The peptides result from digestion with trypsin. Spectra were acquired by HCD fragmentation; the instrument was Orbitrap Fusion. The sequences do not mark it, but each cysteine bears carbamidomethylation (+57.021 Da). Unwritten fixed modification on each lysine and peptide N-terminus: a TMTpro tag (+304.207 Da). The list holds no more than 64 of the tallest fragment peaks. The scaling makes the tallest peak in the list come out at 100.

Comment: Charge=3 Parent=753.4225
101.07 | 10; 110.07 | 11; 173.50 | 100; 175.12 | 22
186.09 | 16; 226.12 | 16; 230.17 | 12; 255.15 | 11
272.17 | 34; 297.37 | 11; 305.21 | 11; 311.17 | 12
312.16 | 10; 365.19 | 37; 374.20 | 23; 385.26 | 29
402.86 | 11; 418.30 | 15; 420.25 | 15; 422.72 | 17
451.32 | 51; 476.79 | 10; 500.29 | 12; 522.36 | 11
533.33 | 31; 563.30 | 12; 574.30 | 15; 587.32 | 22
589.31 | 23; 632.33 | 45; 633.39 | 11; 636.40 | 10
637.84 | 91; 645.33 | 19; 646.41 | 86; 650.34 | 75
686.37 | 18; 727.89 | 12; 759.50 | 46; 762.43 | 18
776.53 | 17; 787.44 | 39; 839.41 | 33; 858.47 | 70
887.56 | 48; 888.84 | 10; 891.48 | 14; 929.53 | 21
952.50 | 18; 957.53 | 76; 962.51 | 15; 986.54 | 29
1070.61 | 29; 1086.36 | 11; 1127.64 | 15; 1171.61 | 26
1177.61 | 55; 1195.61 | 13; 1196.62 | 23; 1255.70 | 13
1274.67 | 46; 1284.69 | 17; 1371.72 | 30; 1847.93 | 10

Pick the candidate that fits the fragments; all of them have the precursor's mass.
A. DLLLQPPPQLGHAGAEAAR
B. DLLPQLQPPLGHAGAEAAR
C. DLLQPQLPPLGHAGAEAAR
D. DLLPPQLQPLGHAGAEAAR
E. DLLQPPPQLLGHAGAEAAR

The peptide is DLLLQPPPQLGHAGAEAAR (A). Compare the matched b and y ions: 16 for A, 10 for B, 8 for C, 10 for D and 8 for E.

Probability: 99%
Interpreted peaks: 175.12 y1, 574.30 y6, 645.33 y7, 839.41 y9, 952.50 y10, 1177.61 y12, 589.31 y12 2+, 1274.67 y13, 637.84 y13 2+, 1371.72 y14, 686.37 y14 2+, 420.25 b1, 533.33 b2, 646.41 b3, 759.50 b4, 887.56 b5, 101.07 imm Q, 110.07 imm H, 305.21 cleaved tag
Probably co-isolated: LSQEEAVPADLSALESHR (3+), giving 633.39 b3, 762.43 b4, 891.48 b5, 962.51 b6, 1195.61 y11